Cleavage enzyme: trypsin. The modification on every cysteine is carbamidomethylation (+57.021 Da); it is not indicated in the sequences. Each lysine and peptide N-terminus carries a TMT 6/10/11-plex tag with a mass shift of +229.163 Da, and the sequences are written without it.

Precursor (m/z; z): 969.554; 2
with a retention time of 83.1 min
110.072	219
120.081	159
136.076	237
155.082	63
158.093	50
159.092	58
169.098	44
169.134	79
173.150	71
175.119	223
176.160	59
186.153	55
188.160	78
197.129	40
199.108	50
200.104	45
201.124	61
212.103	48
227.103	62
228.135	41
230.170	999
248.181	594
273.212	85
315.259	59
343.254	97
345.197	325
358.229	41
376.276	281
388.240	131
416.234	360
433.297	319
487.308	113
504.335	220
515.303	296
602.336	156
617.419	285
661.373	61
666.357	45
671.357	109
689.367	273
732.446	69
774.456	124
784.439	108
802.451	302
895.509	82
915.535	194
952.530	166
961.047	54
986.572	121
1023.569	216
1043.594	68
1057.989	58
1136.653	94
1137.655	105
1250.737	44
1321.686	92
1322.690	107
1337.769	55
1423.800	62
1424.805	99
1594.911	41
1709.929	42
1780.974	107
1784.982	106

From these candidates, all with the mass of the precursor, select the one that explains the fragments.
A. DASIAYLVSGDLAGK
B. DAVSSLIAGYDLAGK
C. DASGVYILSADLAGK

Final answer: B, DAVSSLIAGYDLAGK.

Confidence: 99%
Fragment assignments:
imm. Y: 136.076
SL internal: 201.124
intact tag: 230.170
b1: 345.197
y1: 376.276
a2: 388.240
b2: 416.234
y2: 433.297
a3: 487.308
y3: 504.335
b3: 515.303
b4: 602.336
y4: 617.419
a5: 661.373
b5-H2O: 671.357
b5: 689.367
y5: 732.446
a6: 774.456
b6-H2O: 784.439
b6: 802.451
y6: 895.509
b7: 915.535
y7: 952.530
precursor-NH3 2+: 961.047
b8: 986.572
y8: 1023.569
b9: 1043.594
y9: 1136.653
y9 13C: 1137.655
b11: 1321.686
b11 13C: 1322.690
y12: 1423.800
y12 13C: 1424.805